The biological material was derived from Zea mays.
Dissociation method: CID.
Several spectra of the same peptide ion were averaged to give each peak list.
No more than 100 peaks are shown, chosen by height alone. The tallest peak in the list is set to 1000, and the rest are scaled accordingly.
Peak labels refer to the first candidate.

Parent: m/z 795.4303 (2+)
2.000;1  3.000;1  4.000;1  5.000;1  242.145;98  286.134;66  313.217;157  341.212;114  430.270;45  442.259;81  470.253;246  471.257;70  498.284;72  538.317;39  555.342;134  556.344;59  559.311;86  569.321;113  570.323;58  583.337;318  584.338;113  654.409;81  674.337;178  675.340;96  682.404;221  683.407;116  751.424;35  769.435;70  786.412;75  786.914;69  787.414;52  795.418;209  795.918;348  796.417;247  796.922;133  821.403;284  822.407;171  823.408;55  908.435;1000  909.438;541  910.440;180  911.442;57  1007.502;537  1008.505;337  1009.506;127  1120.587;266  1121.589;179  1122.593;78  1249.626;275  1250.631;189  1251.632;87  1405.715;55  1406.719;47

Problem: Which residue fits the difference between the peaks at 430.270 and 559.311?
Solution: Measured gap 129.041 versus residue mass 129.043: a match to glutamate (E).

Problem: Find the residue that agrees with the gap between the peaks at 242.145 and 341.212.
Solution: The separation is 99.067, consistent with valine (V) at residue mass 99.068.

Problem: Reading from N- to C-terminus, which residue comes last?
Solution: It is arginine (R).

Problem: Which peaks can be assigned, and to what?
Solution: 242.145: b_3, 286.134: int GVE, 313.217: a_4, 341.212: b_4, 430.270: y_4, 442.259: a_5, 470.253: b_5, 471.257: b_5+i, 555.342: a_6, 556.344: a_6+i, 559.311: y_5, 583.337: b_6, 584.338: b_6+i, 654.409: a_7, 674.337: y_6, 675.340: y_6+i, 682.404: b_7, 683.407: b_7+i, 751.424: b_8-18, 769.435: b_8, 786.412: precursor-18(2+), 786.914: precursor-18(2+)+i, 787.414: precursor-18(2+)+2i, 795.418: precursor(2+), 795.918: precursor(2+)+i, 796.417: precursor(2+)+2i, 796.922: precursor(2+)+3i, 821.403: y_7, 822.407: y_7+i, 823.408: y_7+2i, 908.435: y_8, 909.438: y_8+i, 910.440: y_8+2i, 911.442: y_8+3i, 1007.502: y_9, 1008.505: y_9+i, 1009.506: y_9+2i, 1120.587: y_10, 1121.589: y_10+i, 1122.593: y_10+2i, 1249.626: y_11, 1250.631: y_11+i, 1251.632: y_11+2i, 1405.715: y_13, 1406.719: y_13+i

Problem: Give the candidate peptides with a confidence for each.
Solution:
1. ALGVELVSFDEAIAR | very strong